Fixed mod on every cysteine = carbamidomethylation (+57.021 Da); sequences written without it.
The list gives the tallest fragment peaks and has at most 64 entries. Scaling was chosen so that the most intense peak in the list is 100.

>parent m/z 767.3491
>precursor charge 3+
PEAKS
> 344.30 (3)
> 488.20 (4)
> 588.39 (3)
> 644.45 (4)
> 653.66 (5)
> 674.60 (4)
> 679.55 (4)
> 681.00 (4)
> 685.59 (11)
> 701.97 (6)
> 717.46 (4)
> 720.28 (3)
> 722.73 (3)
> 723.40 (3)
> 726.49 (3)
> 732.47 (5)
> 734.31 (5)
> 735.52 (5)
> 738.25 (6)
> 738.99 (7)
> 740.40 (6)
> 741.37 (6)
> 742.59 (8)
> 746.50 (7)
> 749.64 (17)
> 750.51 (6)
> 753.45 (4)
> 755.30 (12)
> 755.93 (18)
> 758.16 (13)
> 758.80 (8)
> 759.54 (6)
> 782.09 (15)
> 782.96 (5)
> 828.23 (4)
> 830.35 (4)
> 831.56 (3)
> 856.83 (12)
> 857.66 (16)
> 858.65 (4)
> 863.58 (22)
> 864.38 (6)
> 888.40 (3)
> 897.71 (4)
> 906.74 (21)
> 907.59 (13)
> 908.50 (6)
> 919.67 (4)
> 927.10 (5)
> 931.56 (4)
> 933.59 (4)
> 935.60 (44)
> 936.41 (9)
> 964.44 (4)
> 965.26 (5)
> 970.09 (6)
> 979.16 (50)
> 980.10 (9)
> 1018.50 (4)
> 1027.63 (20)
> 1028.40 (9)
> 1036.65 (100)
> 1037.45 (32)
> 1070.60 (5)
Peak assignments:
ion	m/z
y14²⁺	782.09
y15²⁺	863.58
y17²⁺	935.60
y18²⁺	979.16
y19²⁺	1036.65
b5	488.20
b7	738.25
y19-H2O²⁺	1027.63
b7-H2O	720.28
y16²⁺ or b17-H2O²⁺	906.74
ID: DLDSGSYSEIQYSLSGQGHEK
Posterior probability: 0.90
PTMs: none | Error: +0.6 ppm | Bonds covered: 6 of 20 | Measured neutral mass: 2299.025 Da

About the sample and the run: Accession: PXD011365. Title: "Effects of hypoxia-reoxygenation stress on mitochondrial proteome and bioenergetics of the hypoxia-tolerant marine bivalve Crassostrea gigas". Organism: Magallana gigas. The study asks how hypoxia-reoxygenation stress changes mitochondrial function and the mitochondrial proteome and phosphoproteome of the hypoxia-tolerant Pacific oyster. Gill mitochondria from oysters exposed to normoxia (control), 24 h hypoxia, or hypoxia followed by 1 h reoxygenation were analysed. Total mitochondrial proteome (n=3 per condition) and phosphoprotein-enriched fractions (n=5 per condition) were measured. Sample conditions: material: gill mitochondria; extract: phosphoprotein-enriched mitochondrial proteins. Proteins were proteolysed with trypsin. Fragment tolerance: 0.5 m/z.